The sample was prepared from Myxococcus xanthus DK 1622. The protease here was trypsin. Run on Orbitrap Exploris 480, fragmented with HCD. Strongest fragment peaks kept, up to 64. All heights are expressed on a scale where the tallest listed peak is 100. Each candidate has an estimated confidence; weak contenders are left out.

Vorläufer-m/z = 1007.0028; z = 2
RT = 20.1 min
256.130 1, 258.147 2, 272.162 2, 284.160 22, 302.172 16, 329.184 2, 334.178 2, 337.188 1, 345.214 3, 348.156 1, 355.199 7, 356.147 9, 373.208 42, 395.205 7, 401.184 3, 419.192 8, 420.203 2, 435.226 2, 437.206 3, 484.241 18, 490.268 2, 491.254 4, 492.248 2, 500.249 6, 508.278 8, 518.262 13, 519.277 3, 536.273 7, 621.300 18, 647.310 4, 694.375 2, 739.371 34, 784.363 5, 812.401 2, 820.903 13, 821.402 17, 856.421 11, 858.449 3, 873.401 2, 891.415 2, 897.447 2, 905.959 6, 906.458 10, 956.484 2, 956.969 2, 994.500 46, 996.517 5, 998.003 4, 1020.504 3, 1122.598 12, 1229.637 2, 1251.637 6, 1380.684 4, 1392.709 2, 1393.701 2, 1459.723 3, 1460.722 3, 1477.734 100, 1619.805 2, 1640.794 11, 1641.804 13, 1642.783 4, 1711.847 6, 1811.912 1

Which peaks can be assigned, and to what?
{"y3+": 395.205, "y5+": 621.300, "y6+": 784.363, "y7+": 897.447, "y8+": 994.500, "y9+": 1122.598, "y10+": 1251.637, "y11+": 1380.684, "y12+": 1477.734, "y12++": 739.371, "y13+": 1640.794, "y13++": 820.903, "y14+": 1711.847, "y14++": 856.421, "y15++": 905.959, "y16++": 956.484, "b3+": 302.172, "b4+": 373.208, "b5+": 536.273, "b8+": 891.415, "b11+": 1229.637, "b12+": 1392.709, "y12-H2O+": 1459.723, "b3-H2O+": 284.160, "b4-H2O+": 355.199, "b5-H2O+": 518.262, "b8-H2O+": 873.401, "a4+": 345.214, "a5+": 508.278, "precursor-H2O++": 998.003, "EK internal": 258.147, "TVA internal": 272.162, "VAY internal": 334.178, "PEE internal": 356.147, "TVAY internal": 435.226, "PEEK internal": 484.241, "PEEKPI internal": 694.375, "y13++ 13C": 821.402, "y15++ 13C": 906.458, "b12+ 13C": 1393.701, "y12-H2O+ 13C": 1460.722, "y13+ 13C": 1641.804}

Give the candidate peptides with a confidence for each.
TTVAYPEEKPIYPEGYR
Reliability: secure, 99%
Lower-ranked matches: none in contention

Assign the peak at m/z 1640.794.
The identity of the m/z 1640.794 peak is y13+: the last 13 residues (YPEEKPIYPEGYR), charge 1+.

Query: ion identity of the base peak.
m/z 1477.734, ion y12+, the last 12 residues (PEEKPIYPEGYR), charge 1+.